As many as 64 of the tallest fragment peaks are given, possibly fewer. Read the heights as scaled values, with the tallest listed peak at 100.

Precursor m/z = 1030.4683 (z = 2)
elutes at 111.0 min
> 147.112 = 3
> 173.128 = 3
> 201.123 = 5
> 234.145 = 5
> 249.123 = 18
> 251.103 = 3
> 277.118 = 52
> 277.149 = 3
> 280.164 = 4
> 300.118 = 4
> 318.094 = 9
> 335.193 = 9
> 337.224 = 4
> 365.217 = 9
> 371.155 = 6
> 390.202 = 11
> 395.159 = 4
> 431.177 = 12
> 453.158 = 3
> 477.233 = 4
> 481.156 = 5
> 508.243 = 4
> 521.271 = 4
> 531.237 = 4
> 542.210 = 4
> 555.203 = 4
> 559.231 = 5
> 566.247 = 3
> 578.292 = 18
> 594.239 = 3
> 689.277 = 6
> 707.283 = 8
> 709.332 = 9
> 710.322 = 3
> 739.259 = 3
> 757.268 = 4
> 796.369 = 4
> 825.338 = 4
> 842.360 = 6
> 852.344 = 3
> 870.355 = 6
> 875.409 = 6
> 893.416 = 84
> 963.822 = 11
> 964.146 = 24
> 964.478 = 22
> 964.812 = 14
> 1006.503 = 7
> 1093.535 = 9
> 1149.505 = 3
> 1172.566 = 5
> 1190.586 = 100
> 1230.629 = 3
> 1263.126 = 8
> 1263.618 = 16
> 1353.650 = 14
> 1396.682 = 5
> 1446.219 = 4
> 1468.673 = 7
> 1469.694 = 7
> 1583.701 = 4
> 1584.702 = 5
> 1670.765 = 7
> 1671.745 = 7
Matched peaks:
147.112,y1
234.145,y2
335.193,y3
521.271,y4
578.292,y5
709.332,y6
796.369,y7
893.416,y8
1006.503,y9
1093.535,y10
1190.586,y11
1353.650,y12
1468.673,y13
1583.701,y14
277.118,b2
390.202,b3
477.233,b4
707.283,b6
870.355,b7
875.409,y8-H2O
1172.566,y11-H2O
689.277,b6-H2O
852.344,b7-H2O
1149.505,b10-H2O
249.123,a2
842.360,a7
173.128,internal LS-CO
201.123,internal LS
318.094,internal SDD
431.177,internal LSDD
481.156,internal SDDY
559.231,internal PSMGW
1584.702,y14 13C
Leading candidate: FELSDDYPSLPSMGWTSK
How sure: almost certain
PTMs: none
Monoisotopic mass: 2058.9245 Da
Precursor error: -1.2 ppm
Explained intensity: 69%
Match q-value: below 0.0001
Organism: Mus musculus
Measured neutral mass: 2058.922 Da

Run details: Material from Mus musculus was analysed. The sample: material: retina; genotype: wild type; health: healthy; time: postnatal day 38; setting: dark rearing to postnatal day 28, then cyclic light rearing for 9 days; sex: male. Cleaved with trypsin. Spectra were recorded on Q Exactive using HCD fragmentation.